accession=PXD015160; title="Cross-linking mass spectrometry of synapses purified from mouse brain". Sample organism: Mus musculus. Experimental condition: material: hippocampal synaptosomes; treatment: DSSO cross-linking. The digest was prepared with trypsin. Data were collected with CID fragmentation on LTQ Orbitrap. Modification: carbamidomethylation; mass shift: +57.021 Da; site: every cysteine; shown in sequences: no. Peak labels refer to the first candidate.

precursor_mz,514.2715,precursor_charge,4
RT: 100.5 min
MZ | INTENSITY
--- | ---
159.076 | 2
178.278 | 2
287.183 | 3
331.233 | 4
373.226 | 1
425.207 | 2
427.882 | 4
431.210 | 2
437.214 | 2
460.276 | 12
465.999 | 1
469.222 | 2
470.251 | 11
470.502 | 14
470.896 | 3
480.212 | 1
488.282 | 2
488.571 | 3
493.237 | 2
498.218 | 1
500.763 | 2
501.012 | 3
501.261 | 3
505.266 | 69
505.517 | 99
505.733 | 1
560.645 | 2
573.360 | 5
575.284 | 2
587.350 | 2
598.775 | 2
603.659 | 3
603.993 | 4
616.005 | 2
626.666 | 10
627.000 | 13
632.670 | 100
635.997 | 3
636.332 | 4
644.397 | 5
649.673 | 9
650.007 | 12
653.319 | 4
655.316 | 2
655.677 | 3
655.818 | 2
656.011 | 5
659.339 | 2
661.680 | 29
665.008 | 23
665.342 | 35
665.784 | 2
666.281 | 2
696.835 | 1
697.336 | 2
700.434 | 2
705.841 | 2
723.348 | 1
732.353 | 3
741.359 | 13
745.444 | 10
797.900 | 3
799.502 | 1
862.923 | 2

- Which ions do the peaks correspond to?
  331.233 = y(3) +LAK, 460.276 = y(4) +E, 573.360 = y(5) +L, 287.183 = y(5)++, 644.397 = y(6) +A, 745.444 = y(7) +T, 373.226 = y(7)++, 560.645 = y(14)+++, 603.659 = y(15)+++ +E, 632.670 = y(16)+++ +S, 661.680 = y(17)+++ +S, 159.076 = b(2) +AS, 505.733 = b(9)++, 598.775 = b(10)++ +W, 655.316 = b(11)++ +I, 705.841 = b(12)++ +T, 470.896 = b(12)+++, 741.359 = b(13)++ +A, 797.900 = b(14)++ +L, 575.284 = b(15)+++ +E, 696.835 = b(12)-H2O++, 732.353 = b(13)-H2O++, 603.993 = y(15)+++ isotope, 655.818 = b(11)++ isotope, 697.336 = b(12)-H2O++ isotope

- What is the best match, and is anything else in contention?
  ASSEVDRQHWITALELAK - 99%